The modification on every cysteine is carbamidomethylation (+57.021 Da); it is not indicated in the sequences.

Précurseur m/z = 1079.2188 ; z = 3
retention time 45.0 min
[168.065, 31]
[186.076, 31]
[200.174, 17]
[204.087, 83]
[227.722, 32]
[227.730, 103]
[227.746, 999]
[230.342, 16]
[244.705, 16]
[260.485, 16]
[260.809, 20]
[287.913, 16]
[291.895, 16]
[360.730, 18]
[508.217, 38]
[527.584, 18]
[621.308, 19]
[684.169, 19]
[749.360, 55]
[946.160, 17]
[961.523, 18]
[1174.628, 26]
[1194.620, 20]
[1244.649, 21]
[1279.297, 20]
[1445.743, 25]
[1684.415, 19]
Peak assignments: y4 508.217 | y5 +L 621.308 | y7 +GA 749.360 | y9 +LV 961.523 | y12 +GGV 1174.628 | b24++ 1194.620
Assignment: TLHSQGFSQPSLTTLSAFSAGGVLVGALCNSK
Reliability: 0.60
Next best: something else (0.40)
Measured neutral mass: 3234.635 Da

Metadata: The digest was prepared with trypsin. The method of fragmentation was HCD.